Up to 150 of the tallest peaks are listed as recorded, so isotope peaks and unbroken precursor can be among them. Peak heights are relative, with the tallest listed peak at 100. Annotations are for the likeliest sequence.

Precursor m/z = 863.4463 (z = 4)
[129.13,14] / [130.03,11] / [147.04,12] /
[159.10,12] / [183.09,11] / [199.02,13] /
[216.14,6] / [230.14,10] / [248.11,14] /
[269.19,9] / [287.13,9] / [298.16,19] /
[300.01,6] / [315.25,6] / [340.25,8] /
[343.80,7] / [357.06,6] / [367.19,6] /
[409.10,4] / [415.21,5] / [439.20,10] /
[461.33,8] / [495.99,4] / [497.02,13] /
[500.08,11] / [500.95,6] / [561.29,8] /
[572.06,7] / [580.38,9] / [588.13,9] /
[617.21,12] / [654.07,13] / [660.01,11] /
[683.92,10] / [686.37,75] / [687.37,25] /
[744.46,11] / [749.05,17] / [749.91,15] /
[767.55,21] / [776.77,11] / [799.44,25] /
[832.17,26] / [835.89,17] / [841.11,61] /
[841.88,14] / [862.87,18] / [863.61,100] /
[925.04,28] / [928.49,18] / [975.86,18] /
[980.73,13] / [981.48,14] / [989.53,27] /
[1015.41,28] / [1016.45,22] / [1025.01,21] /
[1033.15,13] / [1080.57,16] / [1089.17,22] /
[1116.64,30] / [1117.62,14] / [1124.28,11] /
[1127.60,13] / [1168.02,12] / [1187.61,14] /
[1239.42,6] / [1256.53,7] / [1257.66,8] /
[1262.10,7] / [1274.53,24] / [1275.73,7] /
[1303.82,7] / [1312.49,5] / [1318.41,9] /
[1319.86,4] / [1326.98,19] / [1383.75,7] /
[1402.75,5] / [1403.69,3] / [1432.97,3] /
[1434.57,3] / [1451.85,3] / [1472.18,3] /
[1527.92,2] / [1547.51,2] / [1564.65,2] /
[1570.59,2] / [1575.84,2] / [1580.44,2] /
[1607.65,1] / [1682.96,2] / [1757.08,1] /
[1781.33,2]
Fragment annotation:
686.37,y6
841.11,b16++
1116.64,y10
925.04,b18++
1015.41,y9
989.53,b19++
832.17,b16-H2O++
799.44,y7
687.37,y6 M+1
1274.53,y12
1089.17,b21++
1016.45,y9 M+1
1025.01,b20++
1326.98,b26++
298.16,b3-NH3
928.49,y8
129.13,y1-H2O
1187.61,y11
1117.62,y10 M+1
248.11,y2
199.02,b2-NH3
980.73,b19-H2O++
617.21,b18+++
147.04,y1
1168.02,b23++
660.01,b19+++
683.92,b20+++
230.14,y2-H2O
287.13,a3
561.29,b16+++
1257.66,y12-NH3
461.33,y4
1256.53,y12-H2O
1275.73,y12 M+1
1262.10,b25++
343.80,y6++
216.14,b2
315.25,b3
415.21,a4
1402.75,y13
1403.69,y13 M+1
Best hit: QSVKERLGPVPSATTEPAEAQSATSELPQNVTK
Confidence: 99%
PTMs: none
Theoretical neutral mass: 3449.7638 Da
Precursor error: -2.2 ppm
Protein match: RNA-binding protein 26 (Rbm26, Q6NZN0)

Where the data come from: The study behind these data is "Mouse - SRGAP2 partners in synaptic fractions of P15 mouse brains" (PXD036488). The analysed material came from Mus musculus. The study identifies proteins that form complexes with SRGAP2 in developing synapses. Experimental condition: strain: Swiss; material: brain synaptic membrane fraction; time: postnatal day 15; extract: co-immunoprecipitation, on-bead tryptic digest. Proteins were subjected to digestion with trypsin. Instrument: Orbitrap Fusion, HCD. Fragment tolerance: 0.5 m/z.